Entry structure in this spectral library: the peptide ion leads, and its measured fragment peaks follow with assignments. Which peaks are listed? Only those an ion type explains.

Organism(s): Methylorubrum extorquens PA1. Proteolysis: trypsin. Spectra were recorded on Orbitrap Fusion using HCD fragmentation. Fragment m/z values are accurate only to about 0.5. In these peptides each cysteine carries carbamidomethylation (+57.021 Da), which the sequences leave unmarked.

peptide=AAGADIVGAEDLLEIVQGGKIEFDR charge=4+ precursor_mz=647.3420
175.10	207	y1
200.14	132	b3
499.35	190	b6
525.52	371	y9(2+)
566.38	221	y4
574.91	693	y10(2+)
598.48	350	b7
631.43	939	y11(2+)
679.37	176	y5
695.89	970	y12(2+)
726.64	142	b9
752.62	999	y13(2+)
809.26	341	y14(2+)
866.52	417	y15(2+)
921.57	484	y8
931.30	184	y16(2+)
966.84	155	y17(2+)
970.51	219	b11
971.43	128	b11+i
995.22	230	y18(2+)
1049.91	352	y9
1050.83	262	y9+i
1083.60	195	b12
1148.69	179	y10
Conf.: firm

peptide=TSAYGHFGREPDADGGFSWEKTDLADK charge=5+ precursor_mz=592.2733
120.19	568	imm(F)
136.14	935	imm(Y)
147.17	421	y1
159.06	525	imm(W)
161.13	819	a2
262.06	570	y2
333.17	643	y3
446.30	469	y4
596.70	300	y10(2+)
727.42	323	y13(2+)
732.21	562	y20(3+)
781.72	999	b15(2+)
790.38	732	y7
826.88	290	y22(3+)
919.41	374	y8
990.86	285	y18(2+)
Conf.: firm

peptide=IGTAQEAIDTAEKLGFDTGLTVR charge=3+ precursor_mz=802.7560
171.17	182	b2
175.10	180	y1
343.16	137	b4
471.37	156	b5
604.12	232	y11(2+)
646.57	502	y6
647.51	146	y6+i
721.68	163	b14(2+)
761.25	406	y7
765.53	218	y22(3+)
797.12	695	p-H2O(3+)
811.89	221	y15(2+)
868.70	651	y16(2+)
881.28	207	b17(2+)
904.35	862	y17(2+)
908.72	162	y8
965.62	775	y9
966.67	558	y9+i
968.85	999	y18(2+)
1032.97	529	y19(2+)
1068.45	434	y20(2+)
1078.90	230	y10
1079.75	186	y10+i
1119.00	145	y21(2+)
1147.45	670	y22(2+)
1206.78	146	y11
1335.85	158	y12
Conf.: firm